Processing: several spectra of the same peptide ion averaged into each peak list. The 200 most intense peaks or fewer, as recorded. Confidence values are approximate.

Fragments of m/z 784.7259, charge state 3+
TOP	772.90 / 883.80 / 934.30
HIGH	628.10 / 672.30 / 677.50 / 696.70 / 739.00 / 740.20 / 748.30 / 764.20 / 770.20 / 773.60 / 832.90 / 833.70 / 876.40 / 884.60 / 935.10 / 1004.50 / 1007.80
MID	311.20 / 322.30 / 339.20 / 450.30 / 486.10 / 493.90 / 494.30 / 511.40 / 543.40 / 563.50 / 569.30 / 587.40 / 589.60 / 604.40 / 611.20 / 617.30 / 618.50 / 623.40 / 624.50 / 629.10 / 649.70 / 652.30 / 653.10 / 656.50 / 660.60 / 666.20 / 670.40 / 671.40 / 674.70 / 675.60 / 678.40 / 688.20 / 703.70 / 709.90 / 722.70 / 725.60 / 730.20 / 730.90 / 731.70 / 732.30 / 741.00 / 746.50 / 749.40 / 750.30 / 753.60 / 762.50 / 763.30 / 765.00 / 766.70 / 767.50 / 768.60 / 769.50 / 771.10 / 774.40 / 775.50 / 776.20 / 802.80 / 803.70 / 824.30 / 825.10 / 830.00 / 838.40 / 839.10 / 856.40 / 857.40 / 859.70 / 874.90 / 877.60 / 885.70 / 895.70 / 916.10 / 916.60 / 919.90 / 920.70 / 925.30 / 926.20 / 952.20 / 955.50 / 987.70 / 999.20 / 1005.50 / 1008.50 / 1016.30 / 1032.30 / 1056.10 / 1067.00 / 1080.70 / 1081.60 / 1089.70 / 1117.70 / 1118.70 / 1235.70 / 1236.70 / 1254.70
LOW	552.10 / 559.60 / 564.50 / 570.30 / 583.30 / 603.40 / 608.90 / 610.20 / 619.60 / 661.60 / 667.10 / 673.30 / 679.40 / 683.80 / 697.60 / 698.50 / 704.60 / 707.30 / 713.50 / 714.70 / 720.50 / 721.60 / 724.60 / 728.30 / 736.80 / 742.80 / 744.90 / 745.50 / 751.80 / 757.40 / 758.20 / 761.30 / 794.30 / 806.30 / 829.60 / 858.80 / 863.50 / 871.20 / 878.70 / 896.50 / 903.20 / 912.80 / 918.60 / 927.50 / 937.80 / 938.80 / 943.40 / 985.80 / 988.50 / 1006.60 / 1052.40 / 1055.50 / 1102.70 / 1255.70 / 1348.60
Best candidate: Q[-17.0265]NLFTTWSHHLQQANIQFR
Posterior probability: 0.99
Other contenders: none found
Modified residues: cyclisation to pyroglutamate on Q1; Calculated mass: 2351.1559 Da; Matched intensity: 43%; Bonds covered: 15 of 18; Taxon: Rattus norvegicus; Stretches of unproven order: Q1-N2, Q17-R19
Peak labels: {"339.20": "b3", "450.30": "y3", "486.10": "b4", "587.40": "b5", "618.50": "b10++", "628.10": "y10++", "674.70": "b11++", "677.50": "y5", "678.40": "y5 13C", "688.20": "b6", "696.70": "y11++", "709.90": "y17+++", "739.00": "b12++", "740.20": "y12++", "748.30": "y6", "749.40": "y6 13C", "832.90": "y13++", "838.40": "b14++", "856.40": "b7-H2O", "876.40": "y7", "877.60": "y7 13C", "883.80": "y14++", "895.70": "b15++", "934.30": "y15++", "952.20": "b16++", "1004.50": "y8", "1005.50": "y8 13C", "1007.80": "y16++", "1117.70": "y9", "1118.70": "y9 13C", "1235.70": "b10", "1236.70": "b10 13C", "1254.70": "y10", "1255.70": "y10 13C", "1348.60": "b11"}

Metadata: The analysed material came from Rattus norvegicus. The fragmentation method was CID. MS2 resolution: low (0.5 m/z tolerance).